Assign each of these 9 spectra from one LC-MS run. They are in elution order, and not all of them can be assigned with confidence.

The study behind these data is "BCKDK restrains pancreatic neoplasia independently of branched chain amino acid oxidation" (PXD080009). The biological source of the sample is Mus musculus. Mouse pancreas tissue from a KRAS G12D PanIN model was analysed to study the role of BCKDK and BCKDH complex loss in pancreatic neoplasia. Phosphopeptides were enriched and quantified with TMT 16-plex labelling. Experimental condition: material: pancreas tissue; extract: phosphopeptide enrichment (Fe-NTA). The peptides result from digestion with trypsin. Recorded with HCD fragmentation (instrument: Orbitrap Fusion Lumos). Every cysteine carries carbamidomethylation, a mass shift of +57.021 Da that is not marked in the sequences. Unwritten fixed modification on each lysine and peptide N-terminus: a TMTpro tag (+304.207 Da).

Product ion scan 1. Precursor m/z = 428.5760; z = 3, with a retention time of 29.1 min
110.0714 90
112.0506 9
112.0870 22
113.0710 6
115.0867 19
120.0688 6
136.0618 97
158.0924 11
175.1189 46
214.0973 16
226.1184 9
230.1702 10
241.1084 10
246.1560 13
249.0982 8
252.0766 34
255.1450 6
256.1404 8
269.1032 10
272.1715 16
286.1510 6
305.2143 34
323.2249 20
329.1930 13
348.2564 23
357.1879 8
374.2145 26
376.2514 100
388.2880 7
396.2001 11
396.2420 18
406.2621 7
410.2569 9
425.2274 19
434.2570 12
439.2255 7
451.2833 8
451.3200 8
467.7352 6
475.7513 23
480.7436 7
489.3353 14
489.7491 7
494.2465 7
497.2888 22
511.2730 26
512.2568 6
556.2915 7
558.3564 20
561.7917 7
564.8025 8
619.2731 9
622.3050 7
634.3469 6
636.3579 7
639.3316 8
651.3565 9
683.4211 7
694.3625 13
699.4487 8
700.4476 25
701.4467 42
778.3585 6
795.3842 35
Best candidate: ALS[-18.0106]SQHQAR (prob. 70%); alternatively ALSS[-18.0106]QHQAR (prob. 20%)
The peaks do not settle the modification site.
Protein match: Endoplasmic reticulum chaperone BiP (Hspa5, P20029)
Fragment annotation, taking the likeliest candidate: 175.1189 is y1 | 246.1560 is y2 | 374.2145 is y3 | 511.2730 is y4 | 256.1404 is y4++ | 639.3316 is y5 | 795.3842 is y7 | 376.2514 is b1 | 489.3353 is b2 | 558.3564 is b3 | 158.0924 is y1-NH3 | 357.1879 is y3-NH3 | 494.2465 is y4-NH3 | 622.3050 is y5-NH3 | 778.3585 is y7-NH3 | 348.2564 is a1 | 110.0714 is imm. H | 112.0870 is imm. R-NH3 | 305.2143 is cleaved tag

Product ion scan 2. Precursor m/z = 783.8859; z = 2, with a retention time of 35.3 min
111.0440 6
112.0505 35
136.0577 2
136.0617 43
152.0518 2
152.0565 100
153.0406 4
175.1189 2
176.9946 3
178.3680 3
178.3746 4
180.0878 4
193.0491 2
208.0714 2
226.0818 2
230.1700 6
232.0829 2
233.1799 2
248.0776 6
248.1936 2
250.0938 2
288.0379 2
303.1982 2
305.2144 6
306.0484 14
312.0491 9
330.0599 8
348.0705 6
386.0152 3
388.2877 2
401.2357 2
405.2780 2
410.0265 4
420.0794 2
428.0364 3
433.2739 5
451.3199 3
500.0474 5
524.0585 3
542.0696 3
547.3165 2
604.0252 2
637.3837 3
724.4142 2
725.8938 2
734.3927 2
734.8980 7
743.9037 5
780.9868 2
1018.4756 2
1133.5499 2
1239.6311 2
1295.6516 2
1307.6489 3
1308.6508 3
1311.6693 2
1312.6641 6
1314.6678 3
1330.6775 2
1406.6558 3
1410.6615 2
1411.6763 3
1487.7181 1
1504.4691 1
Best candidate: QNS[+79.9663]ESGEK (prob. 70%)
Fragment annotation: 451.3199 is y1 | 637.3837 is y3 | 724.4142 is y4 | 433.2739 is b1 | 547.3165 is b2 | 1018.4756 is b7-H3PO4 | 405.2780 is a1 | 734.8980 is prec-H3PO4++ | 305.2144 is cleaved tag

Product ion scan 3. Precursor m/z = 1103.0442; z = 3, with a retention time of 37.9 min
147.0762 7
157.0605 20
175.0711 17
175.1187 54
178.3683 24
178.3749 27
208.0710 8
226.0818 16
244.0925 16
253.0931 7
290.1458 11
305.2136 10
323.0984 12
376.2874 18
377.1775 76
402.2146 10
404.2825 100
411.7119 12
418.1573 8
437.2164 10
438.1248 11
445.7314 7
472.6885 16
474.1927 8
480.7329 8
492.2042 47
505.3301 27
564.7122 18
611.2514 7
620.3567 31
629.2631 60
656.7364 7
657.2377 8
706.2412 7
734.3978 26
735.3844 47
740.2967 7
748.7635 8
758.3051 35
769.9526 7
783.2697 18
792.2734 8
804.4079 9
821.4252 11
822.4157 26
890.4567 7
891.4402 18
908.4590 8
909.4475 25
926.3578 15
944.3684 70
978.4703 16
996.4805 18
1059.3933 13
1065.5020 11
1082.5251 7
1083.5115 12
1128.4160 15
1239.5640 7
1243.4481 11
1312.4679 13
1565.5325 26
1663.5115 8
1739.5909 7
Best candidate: VTNDSSSS[+79.9663]S[+79.9663]SSSSSDSDS[+79.9663]DGEEHDSDR (prob. 40%); alternatively VTNDSSS[+79.9663]S[+79.9663]SSSSSSDSDS[+79.9663]DGEEHDSDR (prob. 30%); alternatively VTNDSSS[+79.9663]SS[+79.9663]SSSSSDSDS[+79.9663]DGEEHDSDR (prob. 25%)
The peaks do not settle the modification site.
Protein match: NADH dehydrogenase (Ubiquinone) flavoprotein 3 (Ndufv3, Q91WP8)
Fragment annotation, taking the likeliest candidate: 175.1187 is y1 | 290.1458 is y2 | 377.1775 is y3 | 492.2042 is y4 | 629.2631 is y5 | 758.3051 is y6 | 944.3684 is y8 | 472.6885 is y8++ | 1059.3933 is y9 | 404.2825 is b1 | 505.3301 is b2 | 734.3978 is b4 | 821.4252 is b5 | 908.4590 is b6 | 474.1927 is y4-H2O | 611.2514 is y5-H2O | 740.2967 is y6-H2O | 926.3578 is y8-H2O | 1128.4160 is y10-H3PO4 | 564.7122 is y10-H3PO4++ | 1243.4481 is y11-H3PO4 | 804.4079 is b5-NH3 | 890.4567 is b6-H2O | 891.4402 is b6-NH3 | 978.4703 is b7-NH3 | 1312.4679 is b9-NH3 | 376.2874 is a1 | 147.0762 is int(SS-CO) | 157.0605 is int(SS-H2O) | 175.0711 is int(SS) | 253.0931 is int(HD) | 418.1573 is int(TNDS) | 305.2136 is cleaved tag

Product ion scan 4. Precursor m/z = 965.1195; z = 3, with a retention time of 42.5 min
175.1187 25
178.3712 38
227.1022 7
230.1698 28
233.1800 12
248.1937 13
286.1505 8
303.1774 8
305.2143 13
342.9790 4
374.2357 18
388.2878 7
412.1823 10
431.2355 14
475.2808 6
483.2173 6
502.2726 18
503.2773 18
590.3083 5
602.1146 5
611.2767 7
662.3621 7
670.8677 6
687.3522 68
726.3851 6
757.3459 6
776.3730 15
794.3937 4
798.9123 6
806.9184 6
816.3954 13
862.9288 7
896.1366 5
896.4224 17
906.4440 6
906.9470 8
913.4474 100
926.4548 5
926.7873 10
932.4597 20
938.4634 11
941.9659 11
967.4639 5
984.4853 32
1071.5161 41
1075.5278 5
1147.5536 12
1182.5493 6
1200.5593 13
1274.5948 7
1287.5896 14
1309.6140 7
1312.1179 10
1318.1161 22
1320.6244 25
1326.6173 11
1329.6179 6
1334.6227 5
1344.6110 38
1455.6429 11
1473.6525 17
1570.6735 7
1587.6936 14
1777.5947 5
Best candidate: S[+79.9663]ESGEKNEGSESAPEGQAQQR (prob. 95%)
Formula: C101[13C]14H188N31[15N]4O49P
Calculated mass: 2892.3384 Da
Explained intensity: 68%
Protein match: Y-box-binding protein 1 (Ybx1, P62960)
Fragment annotation: 175.1187 is y1 | 303.1774 is y2 | 431.2355 is y3 | 502.2726 is y4 | 687.3522 is y6 | 816.3954 is y7 | 913.4474 is y8 | 984.4853 is y9 | 1071.5161 is y10 | 1200.5593 is y11 | 1287.5896 is y12 | 1344.6110 is y13 | 1473.6525 is y14 | 1587.6936 is y15 | 286.1505 is y2-NH3 | 896.4224 is y8-NH3 | 967.4639 is y9-NH3 | 1182.5493 is y11-H2O | 1455.6429 is y14-H2O | 1570.6735 is y15-NH3 | 503.2773 is b2-H3PO4 | 590.3083 is b3-H3PO4 | 776.3730 is b5-H3PO4 | 726.3851 is b8-H3PO4++ | 862.9288 is b11-H3PO4++ | 906.4440 is b12-H3PO4++ | 941.9659 is b13-H3PO4++ | 1147.5536 is b17-H3PO4++ | 932.4597 is prec-H3PO4+++ | 227.1022 is int(PE) | 412.1823 is int(PEGQ) | 483.2173 is int(PEGQA) | 611.2767 is int(PEGQAQ) | 305.2143 is cleaved tag | 906.9470 is b12-H3PO4++ isotope

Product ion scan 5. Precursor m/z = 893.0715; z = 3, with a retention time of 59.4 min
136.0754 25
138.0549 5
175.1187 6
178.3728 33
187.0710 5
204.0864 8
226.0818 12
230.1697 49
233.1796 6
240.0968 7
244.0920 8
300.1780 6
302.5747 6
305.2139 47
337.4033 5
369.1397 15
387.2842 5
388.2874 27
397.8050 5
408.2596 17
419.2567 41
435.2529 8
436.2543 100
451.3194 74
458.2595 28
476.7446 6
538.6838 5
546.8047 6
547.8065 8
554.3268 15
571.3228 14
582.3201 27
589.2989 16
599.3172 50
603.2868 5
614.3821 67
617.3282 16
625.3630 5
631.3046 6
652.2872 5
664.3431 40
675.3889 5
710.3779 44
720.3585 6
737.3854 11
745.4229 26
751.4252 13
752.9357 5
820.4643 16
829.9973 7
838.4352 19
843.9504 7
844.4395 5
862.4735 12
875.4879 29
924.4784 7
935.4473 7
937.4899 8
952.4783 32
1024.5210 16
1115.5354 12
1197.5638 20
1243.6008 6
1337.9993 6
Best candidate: NYQQNYQNS[+79.9663]ESGEKNEG (prob. 95%)
Formula: C96[13C]14H168N27[15N]4O44P
Calculated mass: 2676.1950 Da
Explained intensity: 28%
Protein match: Y-box-binding protein 1 (Ybx1, P62960)
Fragment annotation: 751.4252 is y4 | 937.4899 is y6 | 1024.5210 is y7 | 419.2567 is b1 | 582.3201 is b2 | 710.3779 is b3 | 838.4352 is b4 | 952.4783 is b5 | 1115.5354 is b6 | 1243.6008 is b7 | 187.0710 is y2-H2O | 935.4473 is b5-NH3 | 554.3268 is a2 | 924.4784 is a5 | 136.0754 is imm. Y | 305.2139 is cleaved tag

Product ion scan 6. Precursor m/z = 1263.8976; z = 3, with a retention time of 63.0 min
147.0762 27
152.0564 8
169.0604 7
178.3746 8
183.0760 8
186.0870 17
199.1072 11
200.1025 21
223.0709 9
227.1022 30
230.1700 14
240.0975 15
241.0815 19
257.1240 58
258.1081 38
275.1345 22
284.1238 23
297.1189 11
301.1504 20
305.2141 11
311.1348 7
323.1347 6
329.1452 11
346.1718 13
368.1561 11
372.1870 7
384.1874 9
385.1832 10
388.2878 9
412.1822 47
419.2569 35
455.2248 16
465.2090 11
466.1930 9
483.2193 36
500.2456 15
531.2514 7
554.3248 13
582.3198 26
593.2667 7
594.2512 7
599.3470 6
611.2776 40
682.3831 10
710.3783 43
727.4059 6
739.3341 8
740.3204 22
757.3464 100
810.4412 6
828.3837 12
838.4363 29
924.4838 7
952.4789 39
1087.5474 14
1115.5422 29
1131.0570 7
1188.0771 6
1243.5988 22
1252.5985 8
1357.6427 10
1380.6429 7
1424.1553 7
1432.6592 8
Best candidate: NYQQNYQNS[+79.9663]ESGEKNEGSESAPEGQAQQ (prob. 60%); alternatively NYQQNYQNSES[+79.9663]GEKNEGSESAPEGQAQQ (prob. 40%)
The peaks do not settle the modification site.
Protein match: Y-box-binding protein 1 (Ybx1, P62960)
Fragment annotation, taking the likeliest candidate: 147.0762 is y1 | 275.1345 is y2 | 346.1718 is y3 | 531.2514 is y5 | 757.3464 is y7 | 828.3837 is y8 | 419.2569 is b1 | 582.3198 is b2 | 710.3783 is b3 | 838.4363 is b4 | 952.4789 is b5 | 1115.5422 is b6 | 1243.5988 is b7 | 1357.6427 is b8 | 257.1240 is y2-H2O | 258.1081 is y2-NH3 | 329.1452 is y3-NH3 | 739.3341 is y7-H2O | 740.3204 is y7-NH3 | 1131.0570 is b14-H3PO4++ | 1188.0771 is b15-H3PO4++ | 1252.5985 is b16-H3PO4++ | 1432.6592 is b20-H3PO4++ | 554.3248 is a2 | 682.3831 is a3 | 810.4412 is a4 | 924.4838 is a5 | 1087.5474 is a6 | 186.0870 is int(GQ) | 199.1072 is int(PE-CO) | 200.1025 is int(QA) | 227.1022 is int(PE) | 284.1238 is int(PEG) | 385.1832 is int(GQAQ) | 412.1822 is int(PEGQ) | 483.2193 is int(PEGQA) | 611.2776 is int(PEGQAQ) | 305.2141 is cleaved tag

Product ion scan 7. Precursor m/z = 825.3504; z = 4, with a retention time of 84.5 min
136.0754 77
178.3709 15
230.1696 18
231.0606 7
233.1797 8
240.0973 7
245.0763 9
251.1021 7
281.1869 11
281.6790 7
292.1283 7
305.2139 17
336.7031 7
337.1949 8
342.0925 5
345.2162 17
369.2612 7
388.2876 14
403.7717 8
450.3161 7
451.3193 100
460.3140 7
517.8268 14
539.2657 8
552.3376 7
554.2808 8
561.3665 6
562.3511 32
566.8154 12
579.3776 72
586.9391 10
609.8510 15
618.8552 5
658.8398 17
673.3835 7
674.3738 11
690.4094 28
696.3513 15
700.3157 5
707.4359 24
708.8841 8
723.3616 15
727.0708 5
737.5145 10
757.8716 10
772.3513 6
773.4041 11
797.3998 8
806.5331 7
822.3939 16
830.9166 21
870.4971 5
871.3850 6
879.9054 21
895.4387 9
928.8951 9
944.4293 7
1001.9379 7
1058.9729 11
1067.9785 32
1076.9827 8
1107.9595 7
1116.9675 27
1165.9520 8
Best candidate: KS[+79.9663]LDS[+79.9663]DES[+79.9663]EDEDDDYQQK (prob. 99%)
Formula: C109[13C]21H206N25[15N]6O61P3
Calculated mass: 3297.3710 Da
Explained intensity: 55%
Protein match: 28 kDa heat- and acid-stable phosphoprotein (Pdap1, Q3UHX2)
Fragment annotation: 451.3193 is y1 | 579.3776 is y2 | 707.4359 is y3 | 870.4971 is y4 | 737.5145 is b1 | 369.2612 is b1++ | 566.8154 is b4++ | 772.3513 is b7++ | 561.3665 is y2-H2O | 562.3511 is y2-NH3 | 281.6790 is y2-NH3++ | 690.4094 is y3-NH3 | 806.5331 is b2-H3PO4 | 403.7717 is b2-H3PO4++ | 460.3140 is b3-H3PO4++ | 517.8268 is b4-H3PO4++ | 658.8398 is b6-H3PO4++ | 723.3616 is b7-H3PO4++ | 871.3850 is b9-H3PO4++ | 928.8951 is b10-H3PO4++ | 1165.9520 is b14-H3PO4++ | 231.0606 is int(DD) | 245.0763 is int(DE) | 292.1283 is int(YQ) | 136.0754 is imm. Y | 305.2139 is cleaved tag

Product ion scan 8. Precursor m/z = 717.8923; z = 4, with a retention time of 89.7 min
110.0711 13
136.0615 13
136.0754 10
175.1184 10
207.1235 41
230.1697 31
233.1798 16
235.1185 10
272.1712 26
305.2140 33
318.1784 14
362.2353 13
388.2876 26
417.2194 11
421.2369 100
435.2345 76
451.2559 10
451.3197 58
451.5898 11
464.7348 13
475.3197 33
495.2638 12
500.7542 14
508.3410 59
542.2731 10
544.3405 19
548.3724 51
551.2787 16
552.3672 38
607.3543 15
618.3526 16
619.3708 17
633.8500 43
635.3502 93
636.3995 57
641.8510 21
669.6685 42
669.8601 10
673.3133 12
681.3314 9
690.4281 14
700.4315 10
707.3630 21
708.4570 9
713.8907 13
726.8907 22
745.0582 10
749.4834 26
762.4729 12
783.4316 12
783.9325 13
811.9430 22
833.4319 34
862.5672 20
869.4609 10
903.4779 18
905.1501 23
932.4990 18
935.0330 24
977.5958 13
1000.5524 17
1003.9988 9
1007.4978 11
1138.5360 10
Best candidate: GLCPHMTEDNKDLIQGK (prob. 99%)
Formula: C105[13C]21H209N27[15N]6O37S2
Calculated mass: 2867.5455 Da
Explained intensity: 51%
Protein match: Protein disulfide-isomerase A3 (Pdia3, P27773)
Fragment annotation: 451.3197 is y1 | 508.3410 is y2 | 636.3995 is y3 | 749.4834 is y4 | 862.5672 is y5 | 977.5958 is y6 | 762.4729 is y8++ | 935.0330 is y11++ | 1000.5524 is y12++ | 362.2353 is b1 | 475.3197 is b2 | 635.3502 is b3 | 869.4609 is b5 | 435.2345 is b5++ | 500.7542 is b6++ | 551.2787 is b7++ | 673.3133 is b9++ | 1003.9988 is b12++ | 669.6685 is b12+++ | 707.3630 is b13+++ | 745.0582 is b14+++ | 619.3708 is y3-NH3 | 542.2731 is b7-H2O++ | 607.3543 is a3 | 207.1235 is int(PH-CO) | 235.1185 is int(PH) | 110.0711 is imm. H | 305.2140 is cleaved tag

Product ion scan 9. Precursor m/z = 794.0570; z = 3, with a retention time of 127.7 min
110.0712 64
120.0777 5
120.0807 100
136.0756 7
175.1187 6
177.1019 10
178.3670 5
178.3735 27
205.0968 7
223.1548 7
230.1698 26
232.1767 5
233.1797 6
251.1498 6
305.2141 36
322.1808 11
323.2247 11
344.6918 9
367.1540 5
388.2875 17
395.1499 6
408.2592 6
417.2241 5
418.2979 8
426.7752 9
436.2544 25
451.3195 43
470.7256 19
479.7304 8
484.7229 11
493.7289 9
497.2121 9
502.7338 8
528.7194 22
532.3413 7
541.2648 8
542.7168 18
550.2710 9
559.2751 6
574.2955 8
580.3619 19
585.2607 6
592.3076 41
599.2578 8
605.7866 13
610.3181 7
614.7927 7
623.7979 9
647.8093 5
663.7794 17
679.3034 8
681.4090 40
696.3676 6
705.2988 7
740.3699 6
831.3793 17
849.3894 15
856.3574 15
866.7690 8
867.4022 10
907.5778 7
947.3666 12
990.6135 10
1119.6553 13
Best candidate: MSS[+79.9663]PCHIEM[+15.9949]ILTEK (prob. 85%); alternatively MS[+79.9663]SPCHIEM[+15.9949]ILTEK (prob. 10%)
The peaks do not settle the modification site.
Formula: C86[13C]14H169N20[15N]4O33PS3
Calculated mass: 2379.1535 Da
Explained intensity: 44%
Fragment annotation, taking the likeliest candidate: 451.3195 is y1 | 580.3619 is y2 | 681.4090 is y3 | 907.5778 is y5 | 436.2544 is b1 | 947.3666 is b5 | 542.7168 is b6++ | 599.2578 is b7++ | 663.7794 is b8++ | 990.6135 is y6-CH4SO | 1119.6553 is y7-CH4SO | 592.3076 is b3-H3PO4 | 849.3894 is b5-H3PO4 | 493.7289 is b6-H3PO4++ | 550.2710 is b7-H3PO4++ | 614.7927 is b8-H3PO4++ | 408.2592 is a1 | 395.1499 is int(PCH) | 110.0712 is imm. H | 305.2141 is cleaved tag